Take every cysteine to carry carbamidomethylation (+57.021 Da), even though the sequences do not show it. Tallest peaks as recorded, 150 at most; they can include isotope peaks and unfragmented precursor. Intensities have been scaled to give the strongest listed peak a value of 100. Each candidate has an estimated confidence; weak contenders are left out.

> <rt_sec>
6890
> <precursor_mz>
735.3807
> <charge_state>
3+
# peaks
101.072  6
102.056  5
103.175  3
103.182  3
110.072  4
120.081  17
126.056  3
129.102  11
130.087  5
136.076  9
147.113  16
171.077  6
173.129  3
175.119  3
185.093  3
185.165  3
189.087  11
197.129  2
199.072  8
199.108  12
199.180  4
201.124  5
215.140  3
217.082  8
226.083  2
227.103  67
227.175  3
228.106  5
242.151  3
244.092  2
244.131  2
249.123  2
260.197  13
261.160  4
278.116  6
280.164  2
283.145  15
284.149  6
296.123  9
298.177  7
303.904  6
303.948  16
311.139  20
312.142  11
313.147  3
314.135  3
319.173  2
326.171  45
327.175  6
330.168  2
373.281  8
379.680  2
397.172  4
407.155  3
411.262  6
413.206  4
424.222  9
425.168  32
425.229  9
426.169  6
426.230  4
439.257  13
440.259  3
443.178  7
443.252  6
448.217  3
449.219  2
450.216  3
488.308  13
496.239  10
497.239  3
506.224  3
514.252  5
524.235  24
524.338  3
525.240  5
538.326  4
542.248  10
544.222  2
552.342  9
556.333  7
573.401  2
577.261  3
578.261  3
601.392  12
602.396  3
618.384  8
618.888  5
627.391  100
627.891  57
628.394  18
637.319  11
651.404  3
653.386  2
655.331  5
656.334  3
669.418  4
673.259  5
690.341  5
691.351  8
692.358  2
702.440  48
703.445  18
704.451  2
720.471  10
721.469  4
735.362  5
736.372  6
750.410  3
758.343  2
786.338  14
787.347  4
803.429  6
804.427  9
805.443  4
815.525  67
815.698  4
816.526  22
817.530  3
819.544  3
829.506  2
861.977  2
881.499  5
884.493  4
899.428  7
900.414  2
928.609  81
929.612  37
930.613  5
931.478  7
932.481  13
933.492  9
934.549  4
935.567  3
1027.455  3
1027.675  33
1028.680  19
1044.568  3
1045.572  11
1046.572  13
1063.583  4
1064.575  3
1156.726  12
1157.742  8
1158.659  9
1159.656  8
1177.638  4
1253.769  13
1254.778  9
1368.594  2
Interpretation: DSGHFELLQNEDVFTLVLK, probability 90%
Modifications: none; Elemental formula: C100H154N24O32; Error: +1.9 ppm; Bonds covered: 12 of 18; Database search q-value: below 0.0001; Species: Mus musculus; Precursor neutral mass: 2203.120 Da
Annotation:
mz,ion
147.11,y1
260.20,y2
573.40,y5
720.47,y6
819.54,y7
934.55,y8
1063.58,y9
1177.64,y10
544.22,b5
673.26,b6
786.34,b7
899.43,b8
450.22,b8 2+
514.25,b9 2+
129.10,y1-H2O
130.09,y1-NH3
1046.57,y9-NH3
1368.59,b12-NH3
758.34,a7
101.07,imm(Q)
102.06,imm(E)
110.07,imm(H)
120.08,imm(F)
721.47,y6 13C
787.35,b7 13C
Probable co-eluting peptide: ESPEVLLTLDILK (2+, m/z 735.43): b2 217.08, b3 314.14, y3 373.28, b4 443.18, y4 488.31, b5 542.25, y5 601.39, b6 655.33, y6 702.44, y7 815.53, y8 928.61, y9 1027.68, y10 1156.73, y11 1253.77

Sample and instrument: The sample was sourced from Mus musculus. MTBE/MeOH/NH4Cl extraction; protein pellet lysed in urea, reduced, alkylated, trypsin digested, C18 desalted; nanoLC Q Exactive HF-X, DDA, positive mode. Recorded for this sample: genotype: wild type; health: healthy. The protease here was trypsin. Instrument: Q Exactive HF-X; fragmentation: HCD.